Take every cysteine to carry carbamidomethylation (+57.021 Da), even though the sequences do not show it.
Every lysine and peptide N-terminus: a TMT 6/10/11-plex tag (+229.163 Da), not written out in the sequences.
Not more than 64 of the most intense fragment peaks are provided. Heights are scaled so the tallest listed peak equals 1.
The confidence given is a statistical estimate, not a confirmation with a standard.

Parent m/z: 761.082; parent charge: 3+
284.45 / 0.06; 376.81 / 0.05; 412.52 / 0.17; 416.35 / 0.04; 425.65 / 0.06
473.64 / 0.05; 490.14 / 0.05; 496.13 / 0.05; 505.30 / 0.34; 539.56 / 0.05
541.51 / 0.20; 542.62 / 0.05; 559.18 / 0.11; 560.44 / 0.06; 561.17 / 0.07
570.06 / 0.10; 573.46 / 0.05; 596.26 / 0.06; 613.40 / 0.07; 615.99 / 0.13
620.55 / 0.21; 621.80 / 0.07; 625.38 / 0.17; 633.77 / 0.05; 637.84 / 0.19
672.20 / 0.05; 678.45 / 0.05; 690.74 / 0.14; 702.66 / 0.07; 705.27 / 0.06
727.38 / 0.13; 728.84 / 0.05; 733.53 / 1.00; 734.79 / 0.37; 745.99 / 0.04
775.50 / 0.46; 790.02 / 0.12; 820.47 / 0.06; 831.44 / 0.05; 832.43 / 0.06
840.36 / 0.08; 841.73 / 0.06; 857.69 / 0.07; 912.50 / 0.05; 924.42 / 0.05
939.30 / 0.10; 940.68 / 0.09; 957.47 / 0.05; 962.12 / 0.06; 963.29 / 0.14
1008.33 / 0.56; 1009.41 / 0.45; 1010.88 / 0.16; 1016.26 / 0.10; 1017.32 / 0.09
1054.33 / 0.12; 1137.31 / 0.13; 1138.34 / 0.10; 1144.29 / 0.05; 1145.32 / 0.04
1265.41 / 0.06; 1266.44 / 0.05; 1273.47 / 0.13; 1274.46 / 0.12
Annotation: {"613.40": "y5", "727.38": "y6 +N", "840.36": "y7 +L", "1008.33": "y9 +PA", "1137.31": "y10 +E", "831.44": "y14^2", "733.53": "b5", "1016.26": "b7 +PW", "1273.47": "b9 +QE", "637.84": "b9^2", "1010.88": "b16^2", "1054.33": "b17^2 +S", "596.26": "y5-NH3", "1009.41": "y9 iso1", "1138.34": "y10 iso1", "1274.46": "b9 iso1"}
Likeliest peptide: GGYILPWQEPALNTHLSR (99%)
Modified residues: only the fixed ones | Backbone bonds with an ion: 10 of 17 | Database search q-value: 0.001 | Protein: Maltase-glucoamylase (MGAM, O43451) | Species: Homo sapiens

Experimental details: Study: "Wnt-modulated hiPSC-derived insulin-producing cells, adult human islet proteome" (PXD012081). The sample analysed here came from Homo sapiens. Sample details: run type: fraction series; material: hiPSC-derived pancreatic endocrine cells and adult pancreatic islets (mixed in TMT pool); extract: basic pH reversed-phase peptide fraction. The proteins had been digested by trypsin. MS2 spectra: CID, acquired on Orbitrap Fusion. Fragment masses are of low resolution, good to about 0.5 m/z.